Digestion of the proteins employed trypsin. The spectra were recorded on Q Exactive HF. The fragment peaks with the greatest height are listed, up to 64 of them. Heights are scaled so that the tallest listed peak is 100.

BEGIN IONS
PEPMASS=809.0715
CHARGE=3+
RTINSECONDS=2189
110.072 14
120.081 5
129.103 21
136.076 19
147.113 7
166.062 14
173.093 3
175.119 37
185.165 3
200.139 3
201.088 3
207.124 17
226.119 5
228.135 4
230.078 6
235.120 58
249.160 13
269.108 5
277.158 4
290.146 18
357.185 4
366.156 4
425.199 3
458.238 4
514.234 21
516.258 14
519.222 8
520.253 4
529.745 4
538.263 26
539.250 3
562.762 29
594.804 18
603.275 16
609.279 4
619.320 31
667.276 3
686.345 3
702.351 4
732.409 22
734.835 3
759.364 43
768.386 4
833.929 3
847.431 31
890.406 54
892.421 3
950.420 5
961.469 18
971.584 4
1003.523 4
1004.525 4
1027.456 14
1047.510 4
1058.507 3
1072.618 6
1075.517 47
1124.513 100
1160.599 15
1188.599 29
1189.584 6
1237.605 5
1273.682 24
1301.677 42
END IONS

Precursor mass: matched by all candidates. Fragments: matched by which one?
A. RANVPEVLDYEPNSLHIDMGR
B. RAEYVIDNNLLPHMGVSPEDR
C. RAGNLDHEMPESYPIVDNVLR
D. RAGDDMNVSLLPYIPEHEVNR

Best fit: B

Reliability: 99%
What each peak is: {"y1 +R": 175.12, "y2 +D": 290.15, "y5 +SPE": 603.28, "y6 +V": 702.35, "y7 +G": 759.36, "y8 +M": 890.41, "y9 +H": 1027.46, "y9(2+)": 514.23, "y10 +P": 1124.51, "y10(2+)": 562.76, "y11 +L": 1237.61, "b3 +RAE": 357.19, "b4 +Y": 520.25, "b5 +V": 619.32, "b6 +I": 732.41, "b7 +D": 847.43, "b8 +N": 961.47, "b9 +N": 1075.52, "b9(2+)": 538.26, "b10 +L": 1188.60, "b10(2+)": 594.80, "b11 +L": 1301.68, "b14(2+) +PHM": 833.93, "b9-17(2+)": 529.75, "internal-AE-28": 173.09, "internal-NL-28": 200.14, "internal-AE": 201.09, "internal-PH-28": 207.12, "internal-NL": 228.14, "internal-DN": 230.08, "internal-PH": 235.12, "internal-HM": 269.11, "internal-HMGV": 425.20, "internal-PHMGVS": 609.28, "immonium H": 110.07, "immonium Y": 136.08}